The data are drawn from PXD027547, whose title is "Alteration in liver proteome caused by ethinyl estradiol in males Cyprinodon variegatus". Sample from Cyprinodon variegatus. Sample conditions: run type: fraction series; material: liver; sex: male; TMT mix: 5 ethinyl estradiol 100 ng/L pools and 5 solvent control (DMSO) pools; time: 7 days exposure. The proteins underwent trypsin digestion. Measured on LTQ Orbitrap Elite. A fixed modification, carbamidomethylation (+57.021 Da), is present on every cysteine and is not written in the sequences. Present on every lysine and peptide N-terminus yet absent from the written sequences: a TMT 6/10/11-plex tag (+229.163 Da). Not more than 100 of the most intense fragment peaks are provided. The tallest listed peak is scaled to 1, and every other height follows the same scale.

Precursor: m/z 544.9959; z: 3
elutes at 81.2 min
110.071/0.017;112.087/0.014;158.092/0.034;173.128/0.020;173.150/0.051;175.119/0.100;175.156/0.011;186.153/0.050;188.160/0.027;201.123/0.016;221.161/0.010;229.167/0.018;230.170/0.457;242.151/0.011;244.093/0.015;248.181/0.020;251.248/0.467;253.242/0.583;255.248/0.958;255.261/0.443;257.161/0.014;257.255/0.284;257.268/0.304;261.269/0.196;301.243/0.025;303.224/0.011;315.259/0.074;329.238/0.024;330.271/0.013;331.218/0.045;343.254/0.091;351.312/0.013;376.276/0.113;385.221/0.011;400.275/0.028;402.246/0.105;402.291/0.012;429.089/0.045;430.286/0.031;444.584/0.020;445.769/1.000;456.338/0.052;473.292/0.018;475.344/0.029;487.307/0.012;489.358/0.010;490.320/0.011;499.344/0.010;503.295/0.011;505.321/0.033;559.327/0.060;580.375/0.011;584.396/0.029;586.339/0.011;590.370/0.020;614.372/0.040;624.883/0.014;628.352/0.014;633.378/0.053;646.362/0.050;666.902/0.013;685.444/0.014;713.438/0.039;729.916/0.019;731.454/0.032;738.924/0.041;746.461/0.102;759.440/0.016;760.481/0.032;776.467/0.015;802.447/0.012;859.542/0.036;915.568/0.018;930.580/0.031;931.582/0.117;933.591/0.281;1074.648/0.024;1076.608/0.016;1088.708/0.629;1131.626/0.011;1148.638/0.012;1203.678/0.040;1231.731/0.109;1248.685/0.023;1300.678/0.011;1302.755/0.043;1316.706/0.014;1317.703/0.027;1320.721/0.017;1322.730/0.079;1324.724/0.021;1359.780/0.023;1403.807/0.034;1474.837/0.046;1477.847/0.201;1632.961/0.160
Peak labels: 175.12 y(1) | 402.25 y(3) | 1074.65 y(7) | 1203.68 y(8) | 1302.76 y(9) | 331.22 b(1) | 430.29 b(2) | 559.33 b(3) | 646.36 b(4) | 759.44 b(5) | 1231.73 b(7) | 1359.78 b(8) | 158.09 y(1)-NH3 | 257.16 y(2)-NH3 | 385.22 y(3)-NH3 | 628.35 b(4)-H2O | 303.22 a(1) | 402.29 a(2) | 731.45 a(5) | 1632.96 parent | 112.09 Imm-R-NH3 | 230.17 whole tag
Assignment: TVESIKDQVR
ID confidence: probable
Alternatives: none
Elemental formula: C65[13C]8H127N17[15N]2O22
Precursor mass error: +2.8 ppm
Intensity explained: 16%
Cleavages seen: 8 of 9
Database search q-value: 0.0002
Precursor neutral mass: 1631.966 Da
Order not shown by the fragments: K6-D7